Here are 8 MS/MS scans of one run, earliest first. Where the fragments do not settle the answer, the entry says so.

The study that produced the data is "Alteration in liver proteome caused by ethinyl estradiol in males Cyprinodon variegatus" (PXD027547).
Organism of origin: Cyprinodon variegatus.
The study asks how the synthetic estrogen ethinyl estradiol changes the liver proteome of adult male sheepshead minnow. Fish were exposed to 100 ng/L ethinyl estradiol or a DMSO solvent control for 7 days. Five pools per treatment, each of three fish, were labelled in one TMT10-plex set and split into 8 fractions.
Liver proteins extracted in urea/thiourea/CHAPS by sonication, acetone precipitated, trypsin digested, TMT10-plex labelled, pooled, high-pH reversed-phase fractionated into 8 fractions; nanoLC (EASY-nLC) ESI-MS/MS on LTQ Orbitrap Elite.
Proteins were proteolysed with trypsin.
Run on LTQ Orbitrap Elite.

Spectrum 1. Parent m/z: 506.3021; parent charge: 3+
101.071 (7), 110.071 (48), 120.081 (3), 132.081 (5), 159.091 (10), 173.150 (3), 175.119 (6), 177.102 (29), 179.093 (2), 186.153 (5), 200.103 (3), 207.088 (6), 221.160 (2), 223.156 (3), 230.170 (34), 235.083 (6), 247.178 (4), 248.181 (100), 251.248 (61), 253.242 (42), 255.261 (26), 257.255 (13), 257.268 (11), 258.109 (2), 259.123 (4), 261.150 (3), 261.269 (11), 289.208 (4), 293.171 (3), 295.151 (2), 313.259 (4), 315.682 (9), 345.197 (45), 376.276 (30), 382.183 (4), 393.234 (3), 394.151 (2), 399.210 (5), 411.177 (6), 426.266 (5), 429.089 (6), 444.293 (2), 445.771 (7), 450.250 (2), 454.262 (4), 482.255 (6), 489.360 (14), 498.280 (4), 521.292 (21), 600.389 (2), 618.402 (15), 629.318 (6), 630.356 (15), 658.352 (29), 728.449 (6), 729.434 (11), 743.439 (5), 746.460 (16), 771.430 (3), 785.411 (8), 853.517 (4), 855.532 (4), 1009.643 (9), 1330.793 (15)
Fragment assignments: 101.071 -> imm Q | 230.170 -> intact tag | 376.276 -> y1 | 489.360 -> y2 | 600.389 -> y3-H2O | 618.402 -> y3 | 728.449 -> y4-H2O | 729.434 -> y4-NH3 | 746.460 -> y4
Rank 1: [+229.1629]-AEDLLQEIK[+229.1629] (0.80)

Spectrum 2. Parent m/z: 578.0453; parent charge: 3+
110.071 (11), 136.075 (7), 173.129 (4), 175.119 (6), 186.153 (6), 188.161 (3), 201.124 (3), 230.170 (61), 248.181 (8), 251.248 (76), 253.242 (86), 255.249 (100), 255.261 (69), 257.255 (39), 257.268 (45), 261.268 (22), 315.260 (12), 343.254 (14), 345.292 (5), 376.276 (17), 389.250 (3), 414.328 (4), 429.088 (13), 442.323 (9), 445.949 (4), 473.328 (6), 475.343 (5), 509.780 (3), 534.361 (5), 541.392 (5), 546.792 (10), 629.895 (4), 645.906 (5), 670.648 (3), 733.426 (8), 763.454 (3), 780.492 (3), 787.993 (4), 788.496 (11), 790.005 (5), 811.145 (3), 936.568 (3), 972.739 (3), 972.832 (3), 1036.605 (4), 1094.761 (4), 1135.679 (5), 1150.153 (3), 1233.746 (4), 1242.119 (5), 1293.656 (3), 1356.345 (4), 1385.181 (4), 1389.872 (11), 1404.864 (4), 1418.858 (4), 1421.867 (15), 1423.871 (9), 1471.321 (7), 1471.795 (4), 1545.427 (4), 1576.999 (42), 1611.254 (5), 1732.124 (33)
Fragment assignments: 230.170 -> intact tag | 315.260 -> a1 | 343.254 -> b1 | 376.276 -> y1 | 414.328 -> a2 | 442.323 -> b2 | 475.343 -> y2 | 541.392 -> b3 | 645.906 -> y7++ | 733.426 -> y4 | 1389.872 -> y8 | 1732.124 -> parent
Rank 1: [+229.1629]-LVVTK[+229.1629]EEVK[+229.1629] (0.80)

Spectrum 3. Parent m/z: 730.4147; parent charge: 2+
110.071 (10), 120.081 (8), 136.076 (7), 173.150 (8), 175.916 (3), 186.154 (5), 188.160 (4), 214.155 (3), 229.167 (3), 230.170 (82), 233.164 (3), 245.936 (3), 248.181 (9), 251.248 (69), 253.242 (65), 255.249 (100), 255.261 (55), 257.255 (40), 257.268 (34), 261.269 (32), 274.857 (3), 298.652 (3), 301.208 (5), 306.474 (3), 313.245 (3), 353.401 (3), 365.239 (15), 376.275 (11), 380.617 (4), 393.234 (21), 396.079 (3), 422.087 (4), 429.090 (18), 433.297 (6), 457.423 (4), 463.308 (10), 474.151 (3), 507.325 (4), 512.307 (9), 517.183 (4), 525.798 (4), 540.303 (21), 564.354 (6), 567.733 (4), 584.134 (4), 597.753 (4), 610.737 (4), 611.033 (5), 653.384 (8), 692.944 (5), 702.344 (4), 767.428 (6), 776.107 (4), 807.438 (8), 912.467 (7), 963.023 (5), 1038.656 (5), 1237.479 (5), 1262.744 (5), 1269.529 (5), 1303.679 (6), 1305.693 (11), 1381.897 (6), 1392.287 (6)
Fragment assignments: 120.081 -> imm F | 136.076 -> imm Y | 230.170 -> intact tag | 365.239 -> a1 | 376.275 -> y1 | 393.234 -> b1 | 463.308 -> y2 | 512.307 -> a2 | 540.303 -> b2 | 564.354 -> y3 | 653.384 -> b3 | 767.428 -> b4 | 807.438 -> y5
Rank 1: [+229.1629]-YFLNETSK[+229.1629] (0.90)
Chemical formula: C62[13C]8H108N12[15N]2O19
Species: Cyprinodon variegatus

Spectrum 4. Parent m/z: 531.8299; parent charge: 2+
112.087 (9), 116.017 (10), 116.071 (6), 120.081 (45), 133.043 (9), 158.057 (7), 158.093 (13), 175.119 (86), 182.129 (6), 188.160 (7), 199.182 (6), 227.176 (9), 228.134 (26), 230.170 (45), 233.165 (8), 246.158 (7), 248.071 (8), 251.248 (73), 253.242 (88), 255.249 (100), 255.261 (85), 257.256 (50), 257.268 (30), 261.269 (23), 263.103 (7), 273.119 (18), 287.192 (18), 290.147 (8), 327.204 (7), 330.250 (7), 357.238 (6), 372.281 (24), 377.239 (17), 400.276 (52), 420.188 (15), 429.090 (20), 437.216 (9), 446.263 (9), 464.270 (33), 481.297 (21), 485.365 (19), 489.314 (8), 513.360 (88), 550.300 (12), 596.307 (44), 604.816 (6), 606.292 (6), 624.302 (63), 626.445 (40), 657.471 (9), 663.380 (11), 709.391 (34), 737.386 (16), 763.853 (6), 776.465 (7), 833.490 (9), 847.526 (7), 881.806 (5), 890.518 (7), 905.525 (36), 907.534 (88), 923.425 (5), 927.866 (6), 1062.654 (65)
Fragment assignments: 112.087 -> imm R-NH3 | 120.081 -> imm F | 158.093 -> y1-NH3 | 175.119 -> y1 | 230.170 -> intact tag | 273.119 -> y2-NH3 | 287.192 -> b1 | 290.147 -> y2 | 372.281 -> a2 | 400.276 -> b2 | 420.188 -> y3-NH3 | 437.216 -> y3 | 485.365 -> a3 | 513.360 -> b3 | 550.300 -> y4 | 626.445 -> b4 | 663.380 -> y5 | 776.465 -> y6 | 1062.654 -> parent
Rank 1: [+229.1629]-GLLLFDR (0.95)
Chemical formula: C47[13C]4H84N11[15N]O12
Species: Cyprinodon variegatus

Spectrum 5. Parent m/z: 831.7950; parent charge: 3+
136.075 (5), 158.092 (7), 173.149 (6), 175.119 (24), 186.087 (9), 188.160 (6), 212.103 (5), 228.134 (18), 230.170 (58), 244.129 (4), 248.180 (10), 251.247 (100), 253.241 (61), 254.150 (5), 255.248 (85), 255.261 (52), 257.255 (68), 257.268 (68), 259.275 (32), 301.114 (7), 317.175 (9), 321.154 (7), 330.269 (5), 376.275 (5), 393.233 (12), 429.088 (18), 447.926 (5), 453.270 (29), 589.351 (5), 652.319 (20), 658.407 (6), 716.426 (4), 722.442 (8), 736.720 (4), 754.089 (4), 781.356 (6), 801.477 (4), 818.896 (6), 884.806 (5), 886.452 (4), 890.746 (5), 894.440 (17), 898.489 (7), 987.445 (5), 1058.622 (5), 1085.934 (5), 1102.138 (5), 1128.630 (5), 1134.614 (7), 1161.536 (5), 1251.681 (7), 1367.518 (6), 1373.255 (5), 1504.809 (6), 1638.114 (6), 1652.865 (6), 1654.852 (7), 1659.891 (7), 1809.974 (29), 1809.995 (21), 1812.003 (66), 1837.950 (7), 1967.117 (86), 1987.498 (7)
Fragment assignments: 136.075 -> imm Y | 158.092 -> y1-NH3 | 175.119 -> y1 | 230.170 -> intact tag | 321.154 -> y2-NH3 | 652.319 -> y4 | 781.356 -> y5 | 894.440 -> y6 | 1251.681 -> y7 | 1967.117 -> y11
Rank 1: [+42.0106]-ALNADPNFK[+229.1629]K[+229.1629]LEQWYR (0.85)
Chemical formula: C110[13C]8H179N27[15N]2O30
Species: Cyprinodon variegatus

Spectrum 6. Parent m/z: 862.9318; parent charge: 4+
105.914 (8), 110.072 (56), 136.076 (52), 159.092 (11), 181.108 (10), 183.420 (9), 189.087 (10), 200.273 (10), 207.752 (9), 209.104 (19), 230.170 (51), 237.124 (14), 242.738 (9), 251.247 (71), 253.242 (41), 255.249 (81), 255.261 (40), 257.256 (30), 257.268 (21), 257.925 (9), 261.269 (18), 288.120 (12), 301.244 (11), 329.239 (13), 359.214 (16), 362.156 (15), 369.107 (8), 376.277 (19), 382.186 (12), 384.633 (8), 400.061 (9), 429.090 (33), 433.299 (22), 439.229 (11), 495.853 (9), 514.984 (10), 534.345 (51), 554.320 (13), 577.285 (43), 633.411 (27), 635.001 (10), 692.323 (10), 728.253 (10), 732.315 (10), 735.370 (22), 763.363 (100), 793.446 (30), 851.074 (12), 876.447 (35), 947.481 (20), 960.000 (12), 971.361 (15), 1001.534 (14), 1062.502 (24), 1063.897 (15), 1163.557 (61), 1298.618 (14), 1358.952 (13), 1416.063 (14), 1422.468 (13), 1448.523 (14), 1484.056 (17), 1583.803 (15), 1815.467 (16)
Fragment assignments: no assignments
Rank 1: not identified

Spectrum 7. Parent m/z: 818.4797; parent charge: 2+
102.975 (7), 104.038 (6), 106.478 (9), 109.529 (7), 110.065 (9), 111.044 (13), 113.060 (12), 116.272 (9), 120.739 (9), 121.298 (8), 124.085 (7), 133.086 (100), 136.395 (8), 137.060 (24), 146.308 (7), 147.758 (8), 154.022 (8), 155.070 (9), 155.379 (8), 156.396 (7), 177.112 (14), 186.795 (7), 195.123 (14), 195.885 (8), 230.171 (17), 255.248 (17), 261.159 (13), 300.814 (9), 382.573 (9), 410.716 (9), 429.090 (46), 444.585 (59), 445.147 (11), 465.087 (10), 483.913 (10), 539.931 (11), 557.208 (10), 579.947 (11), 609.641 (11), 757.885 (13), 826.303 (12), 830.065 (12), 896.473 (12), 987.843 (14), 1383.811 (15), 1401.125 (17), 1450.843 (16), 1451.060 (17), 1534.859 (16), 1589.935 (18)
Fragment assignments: no assignments
Rank 1: no reliable match

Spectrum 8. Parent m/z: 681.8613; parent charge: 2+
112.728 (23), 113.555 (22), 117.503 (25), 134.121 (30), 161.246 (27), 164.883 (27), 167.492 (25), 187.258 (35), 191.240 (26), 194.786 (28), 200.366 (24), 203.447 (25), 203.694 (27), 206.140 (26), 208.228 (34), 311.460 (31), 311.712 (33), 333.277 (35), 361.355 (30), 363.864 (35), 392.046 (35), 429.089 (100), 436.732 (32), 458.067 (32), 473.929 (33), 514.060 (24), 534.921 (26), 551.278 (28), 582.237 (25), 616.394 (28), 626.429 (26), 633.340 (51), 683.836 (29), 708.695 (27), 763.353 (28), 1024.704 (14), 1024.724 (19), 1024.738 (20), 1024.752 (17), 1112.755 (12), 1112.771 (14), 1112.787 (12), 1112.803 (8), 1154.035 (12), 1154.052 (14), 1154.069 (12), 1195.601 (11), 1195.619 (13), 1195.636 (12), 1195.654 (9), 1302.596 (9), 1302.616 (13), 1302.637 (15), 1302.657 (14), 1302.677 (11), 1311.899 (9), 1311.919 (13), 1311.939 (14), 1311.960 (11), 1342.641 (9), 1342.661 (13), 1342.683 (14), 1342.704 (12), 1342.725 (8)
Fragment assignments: no assignments
Rank 1: none found